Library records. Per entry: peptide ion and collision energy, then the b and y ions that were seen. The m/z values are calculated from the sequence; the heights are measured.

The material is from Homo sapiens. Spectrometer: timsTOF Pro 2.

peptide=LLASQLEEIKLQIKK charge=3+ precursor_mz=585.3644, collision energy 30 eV
1369.841 | 509 = y11,
1241.783 | 93 = y10,
1128.699 | 130 = y9,
870.614 | 306 = y7,
821.001 | 1000 = y14++,
764.459 | 621 = y13++,
757.529 | 93 = y6,
728.940 | 417 = y12++,
685.424 | 269 = y11++,
683.901 | 250 = b12++,
629.434 | 694 = y5,
621.395 | 556 = y10++,
564.853 | 629 = y9++,
516.350 | 102 = y4,
513.303 | 102 = b5,
500.332 | 102 = y8++,
388.292 | 528 = y3,
298.213 | 435 = b3,
275.208 | 194 = y2,
227.175 | 667 = b2

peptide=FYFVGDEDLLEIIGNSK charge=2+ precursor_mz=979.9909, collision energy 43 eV
1648.843 | 162 = y15,
1554.773 | 36 = b13,
1501.774 | 263 = y14,
1441.689 | 65 = b12,
1402.706 | 578 = y13,
1345.685 | 224 = y12,
1328.604 | 81 = b11,
1230.658 | 97 = y11,
1199.562 | 182 = b10,
1101.615 | 234 = y10,
1086.478 | 214 = b9,
986.588 | 266 = y9,
973.394 | 149 = b8,
873.504 | 416 = y8,
858.367 | 230 = b7,
760.420 | 493 = y7,
729.324 | 32 = b6,
631.377 | 438 = y6,
614.297 | 143 = b5,
557.276 | 169 = b4,
518.293 | 727 = y5,
458.207 | 1000 = b3,
405.209 | 818 = y4,
348.188 | 110 = y3,
311.139 | 815 = b2,
234.145 | 172 = y2

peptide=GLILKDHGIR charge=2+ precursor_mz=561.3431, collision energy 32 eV
838.489 | 362 = y7,
725.405 | 693 = y6,
597.310 | 378 = y5,
482.283 | 1000 = y4,
345.224 | 346 = y3,
284.197 | 276 = b3

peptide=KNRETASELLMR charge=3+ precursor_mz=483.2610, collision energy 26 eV
916.448 | 390 = b8,
748.402 | 317 = y6,
700.374 | 805 = b6,
661.370 | 732 = y5,
660.340 | 695 = y11++,
603.319 | 671 = y10++,
532.328 | 1000 = y4,
515.270 | 159 = b9++,
419.243 | 841 = y3

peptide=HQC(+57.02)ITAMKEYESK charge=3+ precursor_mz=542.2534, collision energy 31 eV
1086.514 | 381 = y9,
985.466 | 105 = y8,
970.460 | 248 = b8,
842.365 | 229 = b7,
783.388 | 276 = y6,
711.324 | 95 = b6,
696.308 | 533 = b11++,
655.293 | 819 = y5,
550.255 | 1000 = b9++,
539.240 | 1000 = b4,
526.251 | 114 = y4,
493.237 | 371 = y8++,
426.155 | 238 = b3,
266.125 | 657 = b2,
234.145 | 95 = y2

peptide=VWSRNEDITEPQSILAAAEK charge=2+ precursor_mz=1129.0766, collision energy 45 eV
1257.668 | 421 = y12,
1027.578 | 456 = y10,
887.401 | 1000 = b7,
602.351 | 368 = y6,
418.230 | 912 = y4

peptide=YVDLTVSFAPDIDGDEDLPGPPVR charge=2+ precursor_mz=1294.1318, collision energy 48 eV
1662.797 | 109 = y16,
1591.760 | 696 = y15,
1266.596 | 391 = y12,
1151.569 | 152 = y11,
996.504 | 152 = b9,
979.521 | 424 = y9,
925.467 | 293 = b8,
691.366 | 120 = b6,
622.367 | 804 = y6,
592.298 | 891 = b5,
525.314 | 304 = y5,
491.250 | 250 = b4,
468.293 | 1000 = y4

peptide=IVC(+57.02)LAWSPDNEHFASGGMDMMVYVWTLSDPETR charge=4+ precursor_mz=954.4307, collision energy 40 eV
1366.664 | 213 = y11,
1356.092 | 489 = b24++,
1306.557 | 458 = b23++,
1225.026 | 670 = b22++,
1175.492 | 149 = b21++,
1109.971 | 340 = b20++,
1104.532 | 479 = y9,
1044.465 | 394 = y18++,
1044.451 | 330 = b19++,
918.453 | 223 = y8,
830.423 | 117 = b7,
817.405 | 766 = y7,
743.391 | 138 = b6,
704.321 | 1000 = y6,
617.289 | 436 = y5,
557.312 | 223 = b5,
552.770 | 627 = y9++,
502.262 | 766 = y4,
486.274 | 351 = b4,
373.190 | 532 = b3,
276.167 | 245 = y2

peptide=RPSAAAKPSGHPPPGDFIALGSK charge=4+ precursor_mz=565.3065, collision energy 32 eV
1004.541 | 494 = y10,
923.506 | 138 = b10,
762.389 | 437 = b16++,
735.440 | 138 = y7,
588.372 | 115 = y6,
554.305 | 471 = b6,
551.301 | 115 = y11++,
530.786 | 1000 = b11++,
502.774 | 885 = y10++,
475.287 | 253 = y5,
404.250 | 287 = y4,
254.161 | 276 = b2

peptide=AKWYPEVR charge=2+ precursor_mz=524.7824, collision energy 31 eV
849.425 | 1000 = y6,
775.377 | 37 = b6,
663.346 | 876 = y5,
646.335 | 171 = b5,
549.282 | 289 = b4,
500.283 | 826 = y4,
403.230 | 34 = y3,
386.219 | 432 = b3,
274.187 | 317 = y2

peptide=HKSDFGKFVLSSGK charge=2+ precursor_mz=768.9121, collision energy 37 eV
1399.758 | 211 = y13,
1333.690 | 211 = b12,
1271.663 | 746 = y12,
1246.658 | 228 = b11,
1184.631 | 96 = y11,
1159.626 | 96 = b10,
1069.604 | 535 = y10,
1046.542 | 254 = b9,
947.473 | 368 = b8,
922.536 | 211 = y9,
800.405 | 246 = b7,
737.419 | 316 = y7,
672.310 | 114 = b6,
615.289 | 710 = b5,
590.351 | 588 = y6,
491.282 | 202 = y5,
468.220 | 360 = b4,
378.198 | 114 = y4,
353.193 | 404 = b3,
291.166 | 219 = y3,
266.161 | 1000 = b2,
204.134 | 272 = y2

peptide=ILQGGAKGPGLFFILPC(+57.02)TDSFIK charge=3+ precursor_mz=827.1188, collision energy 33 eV
1512.894 | 39 = b15,
1399.810 | 43 = b14,
1340.692 | 43 = y11,
1286.726 | 177 = b13,
1193.623 | 83 = y10,
1139.657 | 102 = b12,
1127.090 | 91 = y21++,
1080.539 | 130 = y9,
992.589 | 39 = b11,
967.455 | 1000 = y8,
725.430 | 83 = b8,
710.372 | 63 = y6,
700.408 | 378 = b14++,
643.866 | 603 = b13++,
570.332 | 476 = b12++,
540.773 | 83 = y9++,
540.314 | 130 = b6,
494.297 | 122 = y4,
484.231 | 354 = y8++,
355.234 | 272 = b3,
227.175 | 323 = b2

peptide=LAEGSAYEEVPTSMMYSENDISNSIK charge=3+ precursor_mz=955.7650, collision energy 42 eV
1269.596 | 444 = y11,
1019.500 | 159 = y9,
950.410 | 397 = b9,
890.458 | 413 = y8,
821.368 | 571 = b8,
548.304 | 1000 = y5,
461.272 | 397 = y4,
347.229 | 349 = y3

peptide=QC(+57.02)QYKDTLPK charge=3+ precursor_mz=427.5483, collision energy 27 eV
864.483 | 349 = y7,
823.340 | 94 = b6,
701.419 | 208 = y6,
580.218 | 226 = b4,
573.324 | 94 = y5,
519.240 | 358 = b8++,
458.297 | 283 = y4,
432.745 | 528 = y7++,
417.155 | 387 = b3,
357.250 | 358 = y3,
289.096 | 198 = b2,
244.166 | 1000 = y2